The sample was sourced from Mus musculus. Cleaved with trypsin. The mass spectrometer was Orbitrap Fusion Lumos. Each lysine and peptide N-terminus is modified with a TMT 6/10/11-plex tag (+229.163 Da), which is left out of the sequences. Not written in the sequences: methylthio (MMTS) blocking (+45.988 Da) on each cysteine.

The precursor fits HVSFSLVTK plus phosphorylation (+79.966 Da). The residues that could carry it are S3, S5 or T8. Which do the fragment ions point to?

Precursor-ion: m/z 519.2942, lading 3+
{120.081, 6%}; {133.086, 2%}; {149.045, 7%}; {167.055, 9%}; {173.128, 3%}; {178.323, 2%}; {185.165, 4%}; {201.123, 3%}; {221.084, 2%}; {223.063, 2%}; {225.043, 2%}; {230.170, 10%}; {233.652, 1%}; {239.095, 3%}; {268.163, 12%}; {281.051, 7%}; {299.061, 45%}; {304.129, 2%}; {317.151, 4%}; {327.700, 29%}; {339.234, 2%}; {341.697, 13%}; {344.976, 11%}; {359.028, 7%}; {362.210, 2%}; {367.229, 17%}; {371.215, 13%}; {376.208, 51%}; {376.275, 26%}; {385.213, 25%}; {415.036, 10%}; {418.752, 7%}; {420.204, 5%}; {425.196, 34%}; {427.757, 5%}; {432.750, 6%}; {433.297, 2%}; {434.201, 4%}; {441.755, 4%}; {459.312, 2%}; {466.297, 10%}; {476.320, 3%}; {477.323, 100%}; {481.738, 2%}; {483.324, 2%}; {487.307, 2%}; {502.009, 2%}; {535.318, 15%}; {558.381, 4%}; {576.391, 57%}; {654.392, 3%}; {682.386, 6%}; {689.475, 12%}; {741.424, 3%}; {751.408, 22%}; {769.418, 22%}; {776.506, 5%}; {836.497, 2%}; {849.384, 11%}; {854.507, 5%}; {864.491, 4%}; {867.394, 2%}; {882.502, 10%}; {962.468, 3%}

The peptide is HVS[Phospho]FSLVTK; the site is S3. Modification at S3 explains b3++ at 317.151 and y5 at 776.506; modification at S5 does not. y2 at 477.323, y3 at 576.391 and y4 at 689.475: consistent with S3, not with T8.

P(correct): 99%
Annotated peaks: y1 (376.275) | y2 (477.323) | y3 (576.391) | y4 (689.475) | y5 (776.506) | b1 (367.229) | b2 (466.297) | b2++ (233.652) | b3++ (317.151) | b5 (867.394) | b5++ (434.201) | y2-H2O (459.312) | y3-H2O (558.381) | b3-H3PO4 (535.318) | b3-H3PO4++ (268.163) | b4-H3PO4 (682.386) | b4-H3PO4++ (341.697) | b5-H3PO4 (769.418) | b5-H2O (849.384) | b5-H3PO4++ (385.213) | b5-H2O++ (425.196) | b6-H3PO4 (882.502) | b6-H2O (962.468) | b6-H3PO4++ (441.755) | b6-H2O++ (481.738) | a1 (339.234) | int SL-CO (173.128) | int SL (201.123) | Imm-F (120.081) | tag ion (230.170)